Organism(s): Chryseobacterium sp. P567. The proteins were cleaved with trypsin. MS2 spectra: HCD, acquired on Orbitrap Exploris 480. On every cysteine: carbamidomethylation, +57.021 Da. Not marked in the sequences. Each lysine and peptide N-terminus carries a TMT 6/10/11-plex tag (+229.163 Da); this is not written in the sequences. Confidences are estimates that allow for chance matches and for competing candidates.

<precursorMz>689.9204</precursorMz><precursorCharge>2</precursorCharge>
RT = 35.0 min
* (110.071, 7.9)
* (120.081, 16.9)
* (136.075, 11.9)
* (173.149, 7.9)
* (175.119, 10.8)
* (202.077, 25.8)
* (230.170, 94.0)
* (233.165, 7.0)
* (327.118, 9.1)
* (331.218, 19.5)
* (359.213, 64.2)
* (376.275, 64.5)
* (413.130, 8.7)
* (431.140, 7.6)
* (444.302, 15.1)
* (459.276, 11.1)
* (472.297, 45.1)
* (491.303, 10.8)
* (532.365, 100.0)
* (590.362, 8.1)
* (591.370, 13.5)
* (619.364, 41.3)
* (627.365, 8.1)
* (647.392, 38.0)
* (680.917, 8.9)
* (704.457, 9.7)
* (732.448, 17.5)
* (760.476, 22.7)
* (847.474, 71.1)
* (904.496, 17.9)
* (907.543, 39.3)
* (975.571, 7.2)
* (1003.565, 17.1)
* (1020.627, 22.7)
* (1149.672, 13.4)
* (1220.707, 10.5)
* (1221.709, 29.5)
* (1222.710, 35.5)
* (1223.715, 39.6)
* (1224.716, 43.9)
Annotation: y1 +K (376.275) | y3 +GV (532.365) | y4 +D (647.392) | y5 +I (760.476) | y6 +F (907.543) | y7 +I (1020.627) | b1 +E (359.213) | b2 +I (472.297) | b3 +F (619.364) | b4 +I (732.448) | b5 +D (847.474) | b6 +G (904.496) | b7 +V (1003.565) | a1 (331.218) | a2 (444.302) | a3 (591.370) | a4 (704.457) | a7 (975.571) | parent-H2O²⁺ (680.917) | immonium F (120.081) | whole tag (230.170)
First choice: EIFIDGVK - confident, 99%
Modified residues: only the fixed ones
Calculated monoisotopic mass: 1377.8273 Da
Intensity explained: 71%
Backbone bonds with an ion: 7 of 7
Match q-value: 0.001
Source protein: T9SS type A sorting domain-containing protein (EU348_09575, A0A411DM95)
Location: 391-398
Observed mass: 1377.826 Da
Order not fixed by the main ion series: none